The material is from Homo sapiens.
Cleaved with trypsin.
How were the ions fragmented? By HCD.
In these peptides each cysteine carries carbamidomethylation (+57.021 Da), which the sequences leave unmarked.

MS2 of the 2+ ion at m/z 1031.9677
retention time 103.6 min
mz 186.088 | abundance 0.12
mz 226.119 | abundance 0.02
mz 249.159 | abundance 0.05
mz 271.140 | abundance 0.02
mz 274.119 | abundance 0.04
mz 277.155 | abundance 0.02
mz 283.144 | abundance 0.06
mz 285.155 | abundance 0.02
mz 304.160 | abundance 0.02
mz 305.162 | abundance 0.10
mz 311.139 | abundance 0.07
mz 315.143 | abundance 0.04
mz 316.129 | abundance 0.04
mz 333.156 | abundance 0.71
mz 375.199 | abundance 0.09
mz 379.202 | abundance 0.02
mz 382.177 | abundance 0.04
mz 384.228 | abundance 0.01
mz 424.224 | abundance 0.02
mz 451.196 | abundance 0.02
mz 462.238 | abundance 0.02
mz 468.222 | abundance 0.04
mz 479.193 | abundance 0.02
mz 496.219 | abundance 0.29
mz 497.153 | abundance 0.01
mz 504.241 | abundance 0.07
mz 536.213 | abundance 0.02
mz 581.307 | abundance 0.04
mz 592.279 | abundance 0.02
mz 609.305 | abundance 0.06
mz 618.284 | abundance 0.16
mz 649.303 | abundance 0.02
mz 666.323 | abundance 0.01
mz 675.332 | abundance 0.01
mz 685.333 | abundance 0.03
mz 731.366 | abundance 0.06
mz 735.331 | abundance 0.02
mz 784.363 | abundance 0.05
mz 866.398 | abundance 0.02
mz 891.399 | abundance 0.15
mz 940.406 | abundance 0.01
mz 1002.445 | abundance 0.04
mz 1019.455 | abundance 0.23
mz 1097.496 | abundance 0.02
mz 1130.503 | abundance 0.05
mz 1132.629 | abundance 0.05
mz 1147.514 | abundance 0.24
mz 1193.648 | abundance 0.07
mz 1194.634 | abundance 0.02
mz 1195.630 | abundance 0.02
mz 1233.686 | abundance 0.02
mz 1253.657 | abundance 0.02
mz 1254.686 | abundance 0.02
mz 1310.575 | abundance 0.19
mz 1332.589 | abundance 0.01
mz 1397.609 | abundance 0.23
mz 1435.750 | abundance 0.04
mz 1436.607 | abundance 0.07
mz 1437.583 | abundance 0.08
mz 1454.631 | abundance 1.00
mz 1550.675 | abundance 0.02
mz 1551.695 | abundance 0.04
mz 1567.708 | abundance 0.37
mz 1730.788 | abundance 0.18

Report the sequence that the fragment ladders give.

Neutral precursor mass: 2061.921 Da, from m/z 1031.9677 at charge 2+.

The y series goes from the C-terminus, and its starting value is water plus a proton (19.018):
y2 304.160: +285.142 = possibly E + R, or V + W (order not shown)
y3 375.199: +71.039 = A
y4 504.241: +129.042 = E
y5 618.284: +114.043 = N
y6 731.366: +113.082 = L/I
y7 891.399: +160.033 = C(+57.02)
y8 1019.455: +128.056 = Q
y9 1147.514: +128.059 = Q
y10 1310.575: +163.061 = Y
y11 1397.609: +87.034 = S
y12 1454.631: +57.022 = G
y13 1567.708: +113.077 = L/I
y14 1730.788: +163.080 = Y
MH+ - last y ion: 332.14 = an unresolved gap

b series (read from the N-terminus; start 1.007, a proton):
b2 186.088: +185.081 = possibly A + N, or G + Q (order not shown)
b3 333.156: +147.068 = F
b4 496.219: +163.063 = Y
b5 609.305: +113.086 = L/I
b6 666.323: +57.018 = G

Reading, N- to C-terminus: <gap 185.081>FYLGSYQQCLNEA<gap 285.142> (unresolved stretches are given as masses). L is written for L/I.

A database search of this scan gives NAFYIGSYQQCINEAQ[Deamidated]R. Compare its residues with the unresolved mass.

185.081: NA, 185.080 by calculation
285.142: Q[Deamidated]R, 285.144 by calculation
Its calculated mass is 2061.921 Da, and the precursor gives 2061.921.

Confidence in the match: very high, 99%
Fragment annotation:
mz,ion
1454.631,y12
333.156,b3
1567.708,y13
496.219,b4
1147.514,y9
1019.455,y8
1397.609,y11
1310.575,y10
1730.788,y14
618.284,y5
891.399,y7
186.088,b2
305.162,a3
375.199,y3
1436.607,y12-H2O
311.139,FY internal
504.241,y4
609.305,b5
731.366,y6
283.144,FY-CO internal
249.159,YI-CO internal
1130.503,y9-NH3
784.363,y13 2+
315.143,b3-H2O
316.129,b3-NH3
581.307,a5
468.222,a4
382.177,AFY internal
1002.445,y8-NH3
592.279,b5-NH3
277.155,YI internal
479.193,b4-NH3
304.160,y2
1550.675,y13-NH3
424.224,FYI internal
649.303,b6-NH3
666.323,b6